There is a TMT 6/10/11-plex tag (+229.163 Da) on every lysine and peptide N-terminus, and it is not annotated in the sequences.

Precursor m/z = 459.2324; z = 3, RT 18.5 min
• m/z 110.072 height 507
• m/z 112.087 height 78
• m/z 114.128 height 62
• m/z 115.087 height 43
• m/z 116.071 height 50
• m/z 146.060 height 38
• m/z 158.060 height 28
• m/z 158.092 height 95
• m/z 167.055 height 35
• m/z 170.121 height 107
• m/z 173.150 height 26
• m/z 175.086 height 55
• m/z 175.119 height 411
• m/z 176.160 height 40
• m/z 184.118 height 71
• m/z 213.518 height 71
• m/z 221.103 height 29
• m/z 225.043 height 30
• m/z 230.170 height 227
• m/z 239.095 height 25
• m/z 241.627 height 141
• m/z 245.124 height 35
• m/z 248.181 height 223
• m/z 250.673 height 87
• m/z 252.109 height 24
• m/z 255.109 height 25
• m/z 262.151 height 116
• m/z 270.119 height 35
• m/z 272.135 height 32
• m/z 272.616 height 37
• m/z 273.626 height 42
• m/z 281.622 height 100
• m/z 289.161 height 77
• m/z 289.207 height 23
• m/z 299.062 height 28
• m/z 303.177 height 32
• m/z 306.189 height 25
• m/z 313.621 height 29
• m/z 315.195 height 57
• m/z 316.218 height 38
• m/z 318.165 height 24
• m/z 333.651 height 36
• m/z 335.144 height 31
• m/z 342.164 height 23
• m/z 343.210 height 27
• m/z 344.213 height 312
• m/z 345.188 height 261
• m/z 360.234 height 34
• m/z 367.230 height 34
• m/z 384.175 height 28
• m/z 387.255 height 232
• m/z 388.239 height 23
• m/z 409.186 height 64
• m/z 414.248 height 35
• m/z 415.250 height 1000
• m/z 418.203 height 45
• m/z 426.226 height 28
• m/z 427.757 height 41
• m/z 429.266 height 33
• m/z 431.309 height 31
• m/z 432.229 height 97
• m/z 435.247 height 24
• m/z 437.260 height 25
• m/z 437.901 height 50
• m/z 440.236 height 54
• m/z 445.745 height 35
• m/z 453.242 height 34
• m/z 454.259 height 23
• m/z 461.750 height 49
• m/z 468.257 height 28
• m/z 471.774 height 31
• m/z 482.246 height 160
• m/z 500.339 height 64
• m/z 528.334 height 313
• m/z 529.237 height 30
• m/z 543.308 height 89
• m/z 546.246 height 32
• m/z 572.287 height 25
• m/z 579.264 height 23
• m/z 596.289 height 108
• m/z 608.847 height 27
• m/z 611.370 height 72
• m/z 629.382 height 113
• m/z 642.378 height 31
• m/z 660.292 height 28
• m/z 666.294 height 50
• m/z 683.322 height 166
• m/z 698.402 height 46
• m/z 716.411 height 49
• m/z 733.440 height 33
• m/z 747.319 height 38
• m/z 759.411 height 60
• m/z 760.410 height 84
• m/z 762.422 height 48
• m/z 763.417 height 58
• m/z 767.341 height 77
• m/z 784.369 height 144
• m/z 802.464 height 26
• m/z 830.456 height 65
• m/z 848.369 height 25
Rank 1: NAITSNHM[Oxidation]SR (99%)
Chemical formula: C52[13C]4H95N18[15N]O19S | Calculated monoisotopic mass: 1374.6877 Da | Precursor error: -8.9 ppm | Explained intensity: 63% | Cleavages seen: 9 of 9 | Source protein: Complement factor H (CFH, F6ZQ77) | Residues: 1011-1020 | Taxon: Equus caballus | Neutral mass: 1374.675 Da | Order taken from the database: none
Matched peaks: 110.072 -> Imm-H; 112.087 -> Imm-R-NH3; 158.092 -> y1-NH3; 175.119 -> y1; 230.170 -> cleaved tag; 241.627 -> y4-CH4SO 2+; 245.124 -> y2-NH3; 252.109 -> int. NH; 262.151 -> y2; 273.626 -> y4 2+; 316.218 -> a1; 344.213 -> b1; 345.188 -> y3-CH4SO; 387.255 -> a2; 409.186 -> y3; 415.250 -> b2; 437.901 -> prec-CH4SO 3+; 482.246 -> y4-CH4SO; 500.339 -> a3; 528.334 -> b3; 546.246 -> y4; 596.289 -> y5-CH4SO; 611.370 -> b4-H2O; 629.382 -> b4; 660.292 -> y5; 683.322 -> y6-CH4SO; 698.402 -> b5-H2O; 716.411 -> b5; 747.319 -> y6; 784.369 -> y7-CH4SO; 802.464 -> a6; 830.456 -> b6; 848.369 -> y7

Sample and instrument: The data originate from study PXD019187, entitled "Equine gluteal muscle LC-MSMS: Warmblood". The analysed material came from Equus caballus. Snap-frozen gluteal muscle in RIPA buffer; FASP trypsin digest; C18 desalting; TMT10 labelling, pooled; OFFGEL fractionation into 12 fractions; EASY-nLC 1200 C18 nano-LC; Q Exactive HF-X, top 20 HCD. The sample: strain: Warmblood; material: gluteus medius muscle; mixed groups: myofibrillar myopathy and control horses in one TMT10 set; extract: RIPA buffer protein extract, tryptic peptides. The proteins were cleaved with trypsin.